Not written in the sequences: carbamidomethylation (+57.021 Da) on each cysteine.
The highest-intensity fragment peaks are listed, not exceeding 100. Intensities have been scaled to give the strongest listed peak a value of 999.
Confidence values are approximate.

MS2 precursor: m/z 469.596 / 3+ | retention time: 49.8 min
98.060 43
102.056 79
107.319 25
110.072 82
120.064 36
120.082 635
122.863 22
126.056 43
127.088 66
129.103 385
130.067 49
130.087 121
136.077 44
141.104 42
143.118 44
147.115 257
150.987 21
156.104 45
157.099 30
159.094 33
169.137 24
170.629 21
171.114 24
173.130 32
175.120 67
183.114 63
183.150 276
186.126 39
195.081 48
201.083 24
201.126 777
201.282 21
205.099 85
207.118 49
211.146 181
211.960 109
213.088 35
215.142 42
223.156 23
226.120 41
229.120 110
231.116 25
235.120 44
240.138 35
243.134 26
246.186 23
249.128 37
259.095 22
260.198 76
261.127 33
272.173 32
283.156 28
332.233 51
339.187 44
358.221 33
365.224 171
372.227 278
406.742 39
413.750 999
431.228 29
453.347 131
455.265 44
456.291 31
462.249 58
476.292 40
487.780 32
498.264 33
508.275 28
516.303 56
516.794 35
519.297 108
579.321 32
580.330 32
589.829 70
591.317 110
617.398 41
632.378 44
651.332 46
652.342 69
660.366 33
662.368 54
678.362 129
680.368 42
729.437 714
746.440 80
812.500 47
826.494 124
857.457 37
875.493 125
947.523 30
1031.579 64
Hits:
* DIFGVEETAIGKK (prob. 0.98)
Modifications: none; Bonds covered: 9 of 12; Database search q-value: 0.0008; Source protein: Splicing factor 3A subunit 1 (SF3A1, Q15459); Protein positions: 475-487; Cleavage: one end was not made by the enzyme
Peak labels: imm(E) 102.056 | imm(F) 120.082 | y1-H2O 129.103 | y1-NH3 130.087 | y1 147.115 | a2 201.126 | y4 2+ 223.156 | b2 229.120 | y3 332.233 | y9 2+ 487.780 | y10 2+ 516.303 | y11 2+ 589.829 | y6 617.398 | y7 746.440 | y8-H2O 857.457 | y8 875.493 | y10 1031.579

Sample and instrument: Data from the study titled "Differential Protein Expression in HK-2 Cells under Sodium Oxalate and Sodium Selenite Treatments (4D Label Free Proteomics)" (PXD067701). Source species: Homo sapiens. Sample details: strain: HK-2; material: cells; treatment: sodium oxalate. Digestion: trypsin. MS instrument: Q Exactive | fragmentation: HCD.